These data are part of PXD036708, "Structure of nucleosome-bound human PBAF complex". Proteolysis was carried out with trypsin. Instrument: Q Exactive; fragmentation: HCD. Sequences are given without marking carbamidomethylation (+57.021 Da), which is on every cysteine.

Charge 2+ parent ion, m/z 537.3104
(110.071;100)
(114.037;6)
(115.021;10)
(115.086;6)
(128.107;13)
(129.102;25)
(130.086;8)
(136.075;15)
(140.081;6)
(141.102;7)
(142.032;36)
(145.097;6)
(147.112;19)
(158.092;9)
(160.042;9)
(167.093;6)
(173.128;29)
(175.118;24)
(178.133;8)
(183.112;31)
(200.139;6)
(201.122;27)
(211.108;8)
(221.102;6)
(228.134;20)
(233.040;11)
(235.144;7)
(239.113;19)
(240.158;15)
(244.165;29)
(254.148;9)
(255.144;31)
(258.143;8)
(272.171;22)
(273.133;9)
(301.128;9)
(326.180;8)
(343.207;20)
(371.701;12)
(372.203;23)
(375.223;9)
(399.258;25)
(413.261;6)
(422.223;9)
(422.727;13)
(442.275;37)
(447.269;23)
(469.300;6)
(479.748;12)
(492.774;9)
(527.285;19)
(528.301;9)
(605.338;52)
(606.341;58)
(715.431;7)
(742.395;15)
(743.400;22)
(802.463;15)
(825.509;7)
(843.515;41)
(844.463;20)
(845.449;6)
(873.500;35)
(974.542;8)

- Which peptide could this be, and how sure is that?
  VTASSGITIPK 99%

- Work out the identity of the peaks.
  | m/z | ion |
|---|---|
| 129.102 | y1-H2O |
| 130.086 | y1-NH3 |
| 147.112 | y1 |
| 173.128 | a2 |
| 183.112 | b2-H2O |
| 201.122 | b2 |
| 244.165 | y2 |
| 254.148 | b3-H2O |
| 528.301 | parent-H2O 2+ |
| 715.431 | y7 |
| 802.463 | y8 |
| 873.500 | y9 |
| 974.542 | y10 |

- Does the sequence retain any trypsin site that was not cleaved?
  Zero.

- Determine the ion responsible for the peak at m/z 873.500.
  What appears at m/z 873.500 is y9, namely the last 9 residues (ASSGITIPK), charge 1+.